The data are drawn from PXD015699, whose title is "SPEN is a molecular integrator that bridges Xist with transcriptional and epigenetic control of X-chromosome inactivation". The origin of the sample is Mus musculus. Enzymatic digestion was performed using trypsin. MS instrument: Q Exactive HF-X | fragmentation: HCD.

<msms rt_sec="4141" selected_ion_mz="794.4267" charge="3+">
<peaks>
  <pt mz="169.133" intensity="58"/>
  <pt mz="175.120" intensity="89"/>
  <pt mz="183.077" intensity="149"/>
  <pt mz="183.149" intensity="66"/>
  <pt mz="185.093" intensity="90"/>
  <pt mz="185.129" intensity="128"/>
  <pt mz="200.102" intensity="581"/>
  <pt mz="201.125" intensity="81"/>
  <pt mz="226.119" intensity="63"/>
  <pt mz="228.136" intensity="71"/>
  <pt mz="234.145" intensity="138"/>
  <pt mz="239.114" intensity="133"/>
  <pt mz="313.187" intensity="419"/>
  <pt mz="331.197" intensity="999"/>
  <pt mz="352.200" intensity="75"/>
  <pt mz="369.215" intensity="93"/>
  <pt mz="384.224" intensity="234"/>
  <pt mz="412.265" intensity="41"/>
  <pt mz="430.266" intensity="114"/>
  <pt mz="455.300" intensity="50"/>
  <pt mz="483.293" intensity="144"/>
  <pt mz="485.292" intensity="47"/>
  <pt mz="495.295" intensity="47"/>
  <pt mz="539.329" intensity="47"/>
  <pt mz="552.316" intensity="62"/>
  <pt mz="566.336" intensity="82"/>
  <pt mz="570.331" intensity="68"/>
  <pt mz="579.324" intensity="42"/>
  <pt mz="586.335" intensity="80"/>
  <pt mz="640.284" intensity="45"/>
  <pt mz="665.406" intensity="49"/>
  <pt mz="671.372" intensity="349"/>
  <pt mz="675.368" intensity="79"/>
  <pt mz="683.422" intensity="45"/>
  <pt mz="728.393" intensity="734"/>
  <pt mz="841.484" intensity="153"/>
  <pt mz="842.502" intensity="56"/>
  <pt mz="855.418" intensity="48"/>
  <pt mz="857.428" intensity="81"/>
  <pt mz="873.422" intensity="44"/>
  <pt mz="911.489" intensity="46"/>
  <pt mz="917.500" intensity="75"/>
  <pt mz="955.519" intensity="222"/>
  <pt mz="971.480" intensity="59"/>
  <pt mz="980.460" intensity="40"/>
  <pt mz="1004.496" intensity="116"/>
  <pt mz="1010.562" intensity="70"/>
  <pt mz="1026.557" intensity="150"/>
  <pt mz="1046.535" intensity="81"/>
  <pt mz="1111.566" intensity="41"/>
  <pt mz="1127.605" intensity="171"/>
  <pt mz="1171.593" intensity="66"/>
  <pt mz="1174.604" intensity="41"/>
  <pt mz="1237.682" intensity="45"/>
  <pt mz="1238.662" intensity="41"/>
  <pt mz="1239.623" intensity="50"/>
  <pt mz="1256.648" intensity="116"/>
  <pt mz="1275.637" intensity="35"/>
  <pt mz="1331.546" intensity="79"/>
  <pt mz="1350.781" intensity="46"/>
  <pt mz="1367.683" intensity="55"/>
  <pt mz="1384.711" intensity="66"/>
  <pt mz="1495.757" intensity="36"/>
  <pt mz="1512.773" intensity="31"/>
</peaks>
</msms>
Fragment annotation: {"234.145": "y2 +SK", "331.197": "y3 +P", "430.266": "y4 +V", "671.372": "y7 +PGS", "728.393": "y8 +G", "841.484": "y9 +L", "955.519": "y10 +N", "1026.557": "y11 +A", "1127.605": "y12 +T", "1256.648": "y13 +E", "1384.711": "y14 +Q", "1512.773": "y15 +Q", "200.102": "b2 +AQ", "313.187": "b3 +L", "384.224": "b4 +A", "483.293": "b5 +V", "570.331": "b6 +S", "1239.623": "y13-NH3", "1367.683": "y14-NH3", "183.077": "b2-NH3", "552.316": "b6-H2O", "455.300": "a5", "185.093": "internal-PS", "185.129": "internal-LA", "201.125": "internal-SL", "228.136": "internal-VQ"}
ID: AQLAVSLSVQQETANLGPGSVPSK
P(correct): 0.99
Formula: C102H173N29O36; Error: -0.6 ppm; Intensity explained: 70%; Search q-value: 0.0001; Order taken from the database: A1-Q2, L7-V9, P18-S20, S23-K24